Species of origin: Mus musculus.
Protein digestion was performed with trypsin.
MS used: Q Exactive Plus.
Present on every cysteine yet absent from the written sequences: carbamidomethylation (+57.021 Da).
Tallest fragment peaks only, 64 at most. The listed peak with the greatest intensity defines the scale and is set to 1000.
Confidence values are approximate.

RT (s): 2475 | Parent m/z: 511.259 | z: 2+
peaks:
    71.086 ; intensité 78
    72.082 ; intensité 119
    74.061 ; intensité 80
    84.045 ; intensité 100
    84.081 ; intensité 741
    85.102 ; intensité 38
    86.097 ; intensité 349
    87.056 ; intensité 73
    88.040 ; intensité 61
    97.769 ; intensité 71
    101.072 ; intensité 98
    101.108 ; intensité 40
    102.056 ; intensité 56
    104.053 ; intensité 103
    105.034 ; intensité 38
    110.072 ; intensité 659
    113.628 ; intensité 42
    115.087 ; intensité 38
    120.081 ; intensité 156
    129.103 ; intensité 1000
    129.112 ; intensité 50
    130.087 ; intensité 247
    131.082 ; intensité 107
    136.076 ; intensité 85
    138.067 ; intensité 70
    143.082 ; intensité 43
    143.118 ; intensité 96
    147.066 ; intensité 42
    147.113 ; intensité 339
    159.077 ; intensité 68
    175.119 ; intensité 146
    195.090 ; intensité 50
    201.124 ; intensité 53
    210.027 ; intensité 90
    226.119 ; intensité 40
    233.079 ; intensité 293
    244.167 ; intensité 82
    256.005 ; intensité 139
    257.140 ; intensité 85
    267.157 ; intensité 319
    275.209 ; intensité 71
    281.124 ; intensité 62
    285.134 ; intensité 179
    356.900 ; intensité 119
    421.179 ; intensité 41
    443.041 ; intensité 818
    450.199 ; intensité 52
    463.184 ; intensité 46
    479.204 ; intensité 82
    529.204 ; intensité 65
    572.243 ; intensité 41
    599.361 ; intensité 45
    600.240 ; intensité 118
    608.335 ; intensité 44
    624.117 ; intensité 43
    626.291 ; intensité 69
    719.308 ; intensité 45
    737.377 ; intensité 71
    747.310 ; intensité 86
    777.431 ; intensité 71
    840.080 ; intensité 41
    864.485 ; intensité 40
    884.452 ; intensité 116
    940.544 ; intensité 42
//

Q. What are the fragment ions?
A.
m/z 147.113: y1
m/z 275.209: y2
m/z 608.335: y5
m/z 737.377: y6
m/z 884.452: y7
m/z 285.134: b2
m/z 529.204: b4
m/z 600.240: b5
m/z 747.310: b6
m/z 129.103: y1-H2O
m/z 130.087: y1-NH3
m/z 257.140: a2
m/z 572.243: a5
m/z 463.184: int. FEDA
m/z 84.045: imm(E-H2O)
m/z 84.081: imm(K-NH3)
m/z 88.040: imm(D)
m/z 101.108: imm(K)
m/z 102.056: imm(E)
m/z 110.072: imm(H)
m/z 120.081: imm(F)

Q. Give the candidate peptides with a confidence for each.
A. HFEDAFKK - 99%

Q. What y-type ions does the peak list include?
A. y1, y2, y5, y6 and y7.